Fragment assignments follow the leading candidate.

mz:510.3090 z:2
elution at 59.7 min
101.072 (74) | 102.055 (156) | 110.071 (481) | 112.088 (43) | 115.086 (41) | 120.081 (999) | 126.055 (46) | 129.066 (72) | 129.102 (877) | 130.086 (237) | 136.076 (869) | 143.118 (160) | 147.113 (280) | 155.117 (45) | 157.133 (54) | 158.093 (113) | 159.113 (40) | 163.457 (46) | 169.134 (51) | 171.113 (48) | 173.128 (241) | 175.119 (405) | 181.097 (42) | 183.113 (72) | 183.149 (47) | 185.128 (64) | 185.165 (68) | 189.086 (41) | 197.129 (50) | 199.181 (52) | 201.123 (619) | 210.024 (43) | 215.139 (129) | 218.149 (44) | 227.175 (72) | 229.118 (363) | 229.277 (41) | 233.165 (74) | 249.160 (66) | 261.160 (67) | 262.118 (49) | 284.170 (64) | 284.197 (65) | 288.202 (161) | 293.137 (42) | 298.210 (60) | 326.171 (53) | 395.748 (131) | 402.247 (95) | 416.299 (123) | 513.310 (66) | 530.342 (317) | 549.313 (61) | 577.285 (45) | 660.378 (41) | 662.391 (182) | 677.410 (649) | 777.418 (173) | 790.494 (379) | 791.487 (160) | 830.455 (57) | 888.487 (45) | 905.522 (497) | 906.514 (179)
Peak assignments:
112.09: immonium R-NH3
120.08: immonium F
158.09: y1-NH3
175.12: y1
199.18: a2
227.18: b2
288.20: y2
402.25: y3
549.31: y4
662.39: y5
906.51: y7
Leading candidate: LLMLFNLR (0.99)
Precursor error: +3.6 ppm
Explained intensity: 21%
Backbone bonds with an ion: 7 of 7
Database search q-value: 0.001
Neutral mass: 1018.603 Da

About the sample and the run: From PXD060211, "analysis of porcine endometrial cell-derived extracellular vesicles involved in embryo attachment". organism=Sus scrofa domesticus. Recorded for this sample: strain: primary endometrial cells; material: extracellular vesicles from cell culture medium; medium: DMEM without fetal bovine serum. Proteolysis was carried out with trypsin. Mass spectrometer: Q Exactive.